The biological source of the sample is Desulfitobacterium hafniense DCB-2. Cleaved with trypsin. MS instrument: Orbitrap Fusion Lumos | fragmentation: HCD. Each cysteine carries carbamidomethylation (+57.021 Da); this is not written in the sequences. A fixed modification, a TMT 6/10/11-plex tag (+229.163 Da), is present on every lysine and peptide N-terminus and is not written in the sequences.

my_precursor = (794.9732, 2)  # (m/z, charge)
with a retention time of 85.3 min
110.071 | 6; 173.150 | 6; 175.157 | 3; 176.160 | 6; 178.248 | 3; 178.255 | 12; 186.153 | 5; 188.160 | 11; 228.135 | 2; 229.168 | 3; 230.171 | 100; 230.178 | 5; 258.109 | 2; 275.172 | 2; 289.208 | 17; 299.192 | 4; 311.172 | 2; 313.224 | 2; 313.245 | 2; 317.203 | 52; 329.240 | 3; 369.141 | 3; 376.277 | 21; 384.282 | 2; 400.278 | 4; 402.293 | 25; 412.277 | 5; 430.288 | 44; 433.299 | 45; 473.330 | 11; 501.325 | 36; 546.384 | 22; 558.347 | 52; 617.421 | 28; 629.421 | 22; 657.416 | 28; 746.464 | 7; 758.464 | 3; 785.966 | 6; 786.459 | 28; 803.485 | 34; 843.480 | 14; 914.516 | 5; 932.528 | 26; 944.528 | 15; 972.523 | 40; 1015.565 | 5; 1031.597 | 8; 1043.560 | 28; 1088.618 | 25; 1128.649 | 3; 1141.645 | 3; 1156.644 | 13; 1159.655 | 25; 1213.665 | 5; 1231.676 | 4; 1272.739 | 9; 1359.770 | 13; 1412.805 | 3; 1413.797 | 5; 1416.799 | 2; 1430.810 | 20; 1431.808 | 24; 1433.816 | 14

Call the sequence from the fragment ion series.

The precursor ion at m/z 794.9732 carries charge 2+, so its neutral mass is 1587.932 Da.

y series, reading in from the C-terminus, initial value water plus a proton (19.018):
y1 376.277: +357.259 = K(+229.16)
y2 433.299: +57.022 = G
y3 546.384: +113.085 = L/I
y4 617.421: +71.037 = A
y5 746.464: +129.043 = E
y6 803.485: +57.021 = G
y7 932.528: +129.043 = E
y8 1031.597: +99.069 = V
y9 1088.618: +57.021 = G
y10 1159.655: +71.037 = A
y11 1272.739: +113.084 = L/I
What remains between the final y ion and the whole peptide (MH+)? 316.20 = S with the terminal +229.16

b series (read from the N-terminus; start 1.007, a proton):
b1 317.203: +316.196 = S with the terminal +229.16
b2 430.288: +113.085 = L/I
b3 501.325: +71.037 = A
b4 558.347: +57.022 = G
b5 657.416: +99.069 = V
b6 786.459: +129.043 = E
b7 843.480: +57.021 = G
b8 972.523: +129.043 = E
b9 1043.560: +71.037 = A
b10 1156.644: +113.084 = L/I
b11 1213.665: +57.021 = G
Final b -> MH+ less water: 357.26 = K(+229.16)

The spectrum is assigned to SLAGVEGEALGK, calculated mass 1587.924 Da. Note that the steps do not separate L from I.

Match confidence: 0.99
Fragment matches:
mz,ion
376.277,y(1) +K
433.299,y(2) +G
546.384,y(3) +L
617.421,y(4) +A
746.464,y(5) +E
803.485,y(6) +G
932.528,y(7) +E
1031.597,y(8) +V
1088.618,y(9) +G
1159.655,y(10) +A
1272.739,y(11) +L
317.203,b(1) +S
430.288,b(2) +L
501.325,b(3) +A
558.347,b(4) +G
657.416,b(5) +V
786.459,b(6) +E
843.480,b(7) +G
972.523,b(8) +E
1043.560,b(9) +A
1156.644,b(10) +L
1213.665,b(11) +G
914.516,y(7)-H2O
1141.645,y(10)-H2O
412.277,b(2)-H2O
289.208,a(1)
402.293,a(2)
473.330,a(3)
629.421,a(5)
758.464,a(6)
944.528,a(8)
1015.565,a(9)
1128.649,a(10)
785.966,prec-H2O 2+
228.135,internal AGV
258.109,internal GEA
230.171,whole tag